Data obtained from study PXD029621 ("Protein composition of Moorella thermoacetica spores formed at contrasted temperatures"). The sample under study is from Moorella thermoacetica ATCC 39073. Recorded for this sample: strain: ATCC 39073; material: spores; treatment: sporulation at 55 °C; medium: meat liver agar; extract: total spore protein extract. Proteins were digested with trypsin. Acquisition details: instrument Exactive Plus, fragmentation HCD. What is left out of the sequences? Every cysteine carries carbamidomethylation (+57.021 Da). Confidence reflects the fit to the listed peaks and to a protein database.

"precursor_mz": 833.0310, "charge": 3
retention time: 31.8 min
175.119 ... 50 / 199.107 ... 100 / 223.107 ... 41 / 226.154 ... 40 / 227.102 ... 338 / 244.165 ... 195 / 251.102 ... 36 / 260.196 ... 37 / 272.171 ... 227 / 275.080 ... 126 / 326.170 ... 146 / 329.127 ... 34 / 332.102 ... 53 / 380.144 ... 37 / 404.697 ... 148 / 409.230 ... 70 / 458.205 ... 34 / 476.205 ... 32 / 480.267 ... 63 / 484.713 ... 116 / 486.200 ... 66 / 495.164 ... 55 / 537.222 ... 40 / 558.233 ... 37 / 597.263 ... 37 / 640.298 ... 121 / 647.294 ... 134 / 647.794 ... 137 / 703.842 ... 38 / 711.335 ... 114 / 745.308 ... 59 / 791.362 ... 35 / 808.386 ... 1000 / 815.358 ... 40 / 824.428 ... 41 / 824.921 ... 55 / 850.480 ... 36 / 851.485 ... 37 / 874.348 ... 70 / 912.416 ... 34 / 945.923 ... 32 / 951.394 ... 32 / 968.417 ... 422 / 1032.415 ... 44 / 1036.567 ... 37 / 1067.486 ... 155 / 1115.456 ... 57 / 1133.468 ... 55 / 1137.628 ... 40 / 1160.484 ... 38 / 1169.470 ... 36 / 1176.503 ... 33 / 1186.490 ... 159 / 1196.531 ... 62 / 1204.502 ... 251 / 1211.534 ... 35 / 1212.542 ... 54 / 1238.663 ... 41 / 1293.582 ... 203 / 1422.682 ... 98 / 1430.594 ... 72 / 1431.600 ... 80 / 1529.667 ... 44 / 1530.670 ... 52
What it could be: {"NCGYIHEGTTAPEVCPACAHPR": 0.99}
Modifications: only the fixed ones
Formula: C103H157N33O34S3
Theoretical neutral mass: 2496.0733 Da
Error: -0.8 ppm
Matched intensity: 81%
Observed mass: 2496.071 Da
Stretches of unproven order: N1-C2, I5-H6, G8-T9
Peak assignments:
175.119	y1
272.171	y2
409.230	y3
480.267	y4
640.298	y5
711.335	y6
808.386	y7
404.697	y7(2+)
968.417	y8
484.713	y8(2+)
1067.486	y9
1196.531	y10
1293.582	y11
647.294	y11(2+)
275.080	b2
332.102	b3
495.164	b4
745.308	b6
874.348	b7
1032.415	b9
1133.468	b10
1204.502	b11
1430.594	b13
1529.667	b14
791.362	y7-NH3
951.394	y8-NH3
1115.456	b10-H2O
558.233	b10-H2O(2+)
1186.490	b11-H2O
1176.503	a11
199.107	internal PE-CO
227.102	internal PE
326.170	internal PEV
329.127	internal CPA
486.200	internal PEVC
537.222	internal PACAH
647.794	y11(2+) iso1
1431.600	b13 iso1
1530.670	b14 iso1